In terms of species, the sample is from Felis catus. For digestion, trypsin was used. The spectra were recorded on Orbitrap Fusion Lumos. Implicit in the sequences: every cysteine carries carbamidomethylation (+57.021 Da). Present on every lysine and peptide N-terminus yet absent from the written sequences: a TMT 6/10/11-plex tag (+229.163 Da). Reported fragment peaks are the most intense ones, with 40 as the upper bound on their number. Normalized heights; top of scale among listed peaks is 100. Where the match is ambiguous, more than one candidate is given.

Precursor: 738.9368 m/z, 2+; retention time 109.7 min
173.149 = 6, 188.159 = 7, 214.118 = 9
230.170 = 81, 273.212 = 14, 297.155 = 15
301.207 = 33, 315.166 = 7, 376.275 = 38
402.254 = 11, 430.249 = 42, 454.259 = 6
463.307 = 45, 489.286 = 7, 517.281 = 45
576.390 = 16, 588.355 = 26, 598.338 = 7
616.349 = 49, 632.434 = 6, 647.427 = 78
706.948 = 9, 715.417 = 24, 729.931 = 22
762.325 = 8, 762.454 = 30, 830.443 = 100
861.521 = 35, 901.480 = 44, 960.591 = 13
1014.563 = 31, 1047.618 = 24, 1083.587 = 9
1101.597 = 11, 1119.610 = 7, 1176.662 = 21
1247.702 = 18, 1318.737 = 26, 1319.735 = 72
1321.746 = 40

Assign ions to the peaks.
376.275 y1 +K
463.307 y2 +S
576.390 y3 +L
647.427 y4 +A
762.454 y5 +D
861.521 y6 +V
960.591 y7 +V
1047.618 y8 +S
1176.662 y9 +E
301.207 b1 +A
430.249 b2 +E
517.281 b3 +S
616.349 b4 +V
715.417 b5 +V
830.443 b6 +D
901.480 b7 +A
1014.563 b8 +L
1101.597 b9 +S
598.338 b4-H2O
1083.587 b9-H2O
273.212 a1
402.254 a2
489.286 a3
588.355 a4
729.931 precursor-H2O++
230.170 tag ion

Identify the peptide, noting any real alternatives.
AESVVDALSK
Match confidence: very high, 99%

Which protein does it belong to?
Saccharopine dehydrogenase (NAD(+), L-glutamate-forming) (AASS, A0ABI7W0N0), residues 884 to 893.

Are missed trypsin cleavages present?
Missed cleavages: none.